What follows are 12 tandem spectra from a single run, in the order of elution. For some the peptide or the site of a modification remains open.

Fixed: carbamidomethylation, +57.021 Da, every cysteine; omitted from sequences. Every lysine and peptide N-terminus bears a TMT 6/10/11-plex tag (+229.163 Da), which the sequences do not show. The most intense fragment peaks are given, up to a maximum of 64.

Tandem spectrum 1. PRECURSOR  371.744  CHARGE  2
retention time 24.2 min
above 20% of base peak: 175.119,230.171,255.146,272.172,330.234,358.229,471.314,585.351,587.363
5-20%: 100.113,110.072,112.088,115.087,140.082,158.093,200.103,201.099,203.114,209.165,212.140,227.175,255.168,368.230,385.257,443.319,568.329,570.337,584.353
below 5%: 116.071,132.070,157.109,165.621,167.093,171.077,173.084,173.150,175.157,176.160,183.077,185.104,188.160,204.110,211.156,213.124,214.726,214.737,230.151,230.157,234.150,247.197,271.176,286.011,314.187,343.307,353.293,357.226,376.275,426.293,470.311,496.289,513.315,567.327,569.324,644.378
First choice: unassigned

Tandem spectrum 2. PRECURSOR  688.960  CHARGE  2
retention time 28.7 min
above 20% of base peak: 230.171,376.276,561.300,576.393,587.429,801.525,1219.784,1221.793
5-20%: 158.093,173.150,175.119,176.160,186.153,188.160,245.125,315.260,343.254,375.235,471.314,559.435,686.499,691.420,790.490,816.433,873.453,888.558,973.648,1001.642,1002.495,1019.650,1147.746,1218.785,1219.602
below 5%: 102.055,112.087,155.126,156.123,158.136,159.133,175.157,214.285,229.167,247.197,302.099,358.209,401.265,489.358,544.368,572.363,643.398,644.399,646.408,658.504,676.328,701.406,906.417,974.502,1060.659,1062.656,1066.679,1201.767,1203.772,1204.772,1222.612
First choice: unassigned

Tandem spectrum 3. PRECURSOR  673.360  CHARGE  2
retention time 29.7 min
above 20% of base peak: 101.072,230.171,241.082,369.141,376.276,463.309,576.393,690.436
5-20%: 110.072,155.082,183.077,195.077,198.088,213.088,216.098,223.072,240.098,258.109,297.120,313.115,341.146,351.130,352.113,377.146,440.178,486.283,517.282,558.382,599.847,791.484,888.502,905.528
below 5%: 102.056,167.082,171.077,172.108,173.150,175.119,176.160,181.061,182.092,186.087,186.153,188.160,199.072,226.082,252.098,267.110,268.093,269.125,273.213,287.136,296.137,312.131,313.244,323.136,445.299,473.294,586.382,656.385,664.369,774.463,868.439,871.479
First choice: not identified

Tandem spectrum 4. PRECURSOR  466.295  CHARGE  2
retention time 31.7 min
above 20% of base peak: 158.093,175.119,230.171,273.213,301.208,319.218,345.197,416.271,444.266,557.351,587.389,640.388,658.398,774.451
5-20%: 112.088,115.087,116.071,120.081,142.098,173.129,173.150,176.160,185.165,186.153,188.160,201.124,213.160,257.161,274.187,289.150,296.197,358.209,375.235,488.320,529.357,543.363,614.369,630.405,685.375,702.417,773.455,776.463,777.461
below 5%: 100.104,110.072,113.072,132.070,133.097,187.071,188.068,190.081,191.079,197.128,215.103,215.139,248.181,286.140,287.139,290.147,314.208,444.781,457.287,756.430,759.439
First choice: none found

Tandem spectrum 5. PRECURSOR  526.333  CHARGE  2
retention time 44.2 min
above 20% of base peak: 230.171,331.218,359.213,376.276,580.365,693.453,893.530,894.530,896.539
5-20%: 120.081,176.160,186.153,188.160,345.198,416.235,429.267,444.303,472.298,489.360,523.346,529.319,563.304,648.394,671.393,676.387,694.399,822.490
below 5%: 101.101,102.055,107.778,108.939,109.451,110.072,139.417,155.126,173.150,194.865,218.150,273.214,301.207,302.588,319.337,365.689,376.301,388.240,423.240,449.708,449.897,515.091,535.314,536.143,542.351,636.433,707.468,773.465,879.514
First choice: unidentified

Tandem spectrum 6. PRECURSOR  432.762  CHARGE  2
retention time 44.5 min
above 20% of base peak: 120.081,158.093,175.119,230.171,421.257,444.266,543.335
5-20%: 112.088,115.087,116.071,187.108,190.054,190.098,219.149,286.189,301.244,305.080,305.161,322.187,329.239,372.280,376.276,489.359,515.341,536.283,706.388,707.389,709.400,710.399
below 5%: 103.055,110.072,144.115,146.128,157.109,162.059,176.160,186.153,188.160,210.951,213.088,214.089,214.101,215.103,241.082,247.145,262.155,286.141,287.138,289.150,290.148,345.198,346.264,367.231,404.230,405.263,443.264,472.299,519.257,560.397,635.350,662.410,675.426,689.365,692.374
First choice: unassigned

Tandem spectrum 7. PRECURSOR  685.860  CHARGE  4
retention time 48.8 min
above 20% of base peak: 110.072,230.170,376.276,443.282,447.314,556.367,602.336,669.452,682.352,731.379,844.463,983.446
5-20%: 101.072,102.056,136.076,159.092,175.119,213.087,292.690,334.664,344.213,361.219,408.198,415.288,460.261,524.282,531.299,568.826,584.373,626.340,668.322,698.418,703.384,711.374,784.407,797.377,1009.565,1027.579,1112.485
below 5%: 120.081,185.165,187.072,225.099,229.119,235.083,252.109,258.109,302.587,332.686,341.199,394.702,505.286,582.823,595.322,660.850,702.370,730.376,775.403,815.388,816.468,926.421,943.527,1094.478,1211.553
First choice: unassigned
Seems to contain ions of: TEAAEIVEGEDSAYSVR/3 at m/z 685.68, with y(1) 175.119, y(3) 361.219, b(2) 460.261, y(4) 524.282, b(3) 531.299, y(5) 595.322, b(4) 602.336, y(6) 682.352, b(5) 731.379, y(7) 797.377, b(6) 844.463, y(8) 926.421, b(7) 943.527, y(9) 983.446, y(10) 1112.485, y(11) 1211.553

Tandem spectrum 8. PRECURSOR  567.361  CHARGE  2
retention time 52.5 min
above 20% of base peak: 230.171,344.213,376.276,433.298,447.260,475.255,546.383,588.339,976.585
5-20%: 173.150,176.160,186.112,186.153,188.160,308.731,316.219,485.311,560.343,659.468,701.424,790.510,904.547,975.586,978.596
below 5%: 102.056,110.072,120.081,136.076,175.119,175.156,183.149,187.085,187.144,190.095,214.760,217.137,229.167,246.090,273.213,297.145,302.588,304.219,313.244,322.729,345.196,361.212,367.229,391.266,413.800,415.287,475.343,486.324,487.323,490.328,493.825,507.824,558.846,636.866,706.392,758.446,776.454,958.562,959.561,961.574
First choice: MLGGLGK
Confidence: 30%
Other contenders: another sequence or form - 70%
Peak labels:
  230.171 tag ion
  361.212 b(1)
  376.276 y(1)
  415.287 y(2)-H2O
  433.298 y(2)
  546.383 y(3)
  558.846 prec-NH3^2
  560.343 a(4)
  588.339 b(4)
  701.424 b(5)
  758.446 b(6)

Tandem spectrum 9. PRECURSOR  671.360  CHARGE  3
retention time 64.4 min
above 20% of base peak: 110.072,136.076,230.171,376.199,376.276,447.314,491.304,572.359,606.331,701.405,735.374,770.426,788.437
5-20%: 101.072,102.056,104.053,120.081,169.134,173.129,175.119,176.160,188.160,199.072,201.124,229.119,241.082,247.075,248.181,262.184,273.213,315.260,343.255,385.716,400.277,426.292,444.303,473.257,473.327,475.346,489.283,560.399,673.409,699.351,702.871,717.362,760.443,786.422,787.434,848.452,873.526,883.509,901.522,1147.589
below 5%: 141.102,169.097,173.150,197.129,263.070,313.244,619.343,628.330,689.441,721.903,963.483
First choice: no confident match

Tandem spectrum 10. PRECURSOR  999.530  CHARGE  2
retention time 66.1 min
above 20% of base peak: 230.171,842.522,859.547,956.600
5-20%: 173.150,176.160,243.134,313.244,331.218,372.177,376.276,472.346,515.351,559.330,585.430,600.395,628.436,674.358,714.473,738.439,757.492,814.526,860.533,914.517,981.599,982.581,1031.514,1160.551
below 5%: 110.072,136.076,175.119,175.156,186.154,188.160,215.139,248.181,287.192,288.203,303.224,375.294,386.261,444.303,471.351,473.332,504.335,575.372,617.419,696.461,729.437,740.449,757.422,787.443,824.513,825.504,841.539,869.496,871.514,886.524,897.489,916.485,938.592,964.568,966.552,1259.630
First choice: unassigned

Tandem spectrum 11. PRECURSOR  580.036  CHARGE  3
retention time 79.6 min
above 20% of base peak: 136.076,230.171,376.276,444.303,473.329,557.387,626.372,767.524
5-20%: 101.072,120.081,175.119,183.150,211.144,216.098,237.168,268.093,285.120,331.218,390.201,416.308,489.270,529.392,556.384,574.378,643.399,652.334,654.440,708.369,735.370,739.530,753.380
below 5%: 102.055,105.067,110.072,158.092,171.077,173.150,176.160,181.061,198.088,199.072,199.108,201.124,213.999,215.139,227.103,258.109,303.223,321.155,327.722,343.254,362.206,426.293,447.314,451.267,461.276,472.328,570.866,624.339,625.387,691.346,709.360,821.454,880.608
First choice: no reliable match

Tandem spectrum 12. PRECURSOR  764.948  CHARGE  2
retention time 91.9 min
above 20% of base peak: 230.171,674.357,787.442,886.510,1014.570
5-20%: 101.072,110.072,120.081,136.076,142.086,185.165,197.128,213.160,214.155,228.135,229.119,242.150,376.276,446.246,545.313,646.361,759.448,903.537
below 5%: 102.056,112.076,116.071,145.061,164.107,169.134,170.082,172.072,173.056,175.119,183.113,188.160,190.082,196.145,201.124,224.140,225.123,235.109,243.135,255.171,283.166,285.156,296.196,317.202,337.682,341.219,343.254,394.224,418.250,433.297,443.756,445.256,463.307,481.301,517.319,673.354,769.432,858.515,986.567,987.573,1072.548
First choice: unidentified

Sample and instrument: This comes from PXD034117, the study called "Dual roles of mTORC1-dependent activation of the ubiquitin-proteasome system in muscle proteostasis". Organism: Mus musculus. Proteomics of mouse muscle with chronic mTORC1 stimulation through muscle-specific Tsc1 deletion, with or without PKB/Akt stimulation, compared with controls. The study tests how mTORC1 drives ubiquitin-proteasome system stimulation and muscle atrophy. Proteolysis: trypsin. Mass spectrometer: Q Exactive HF.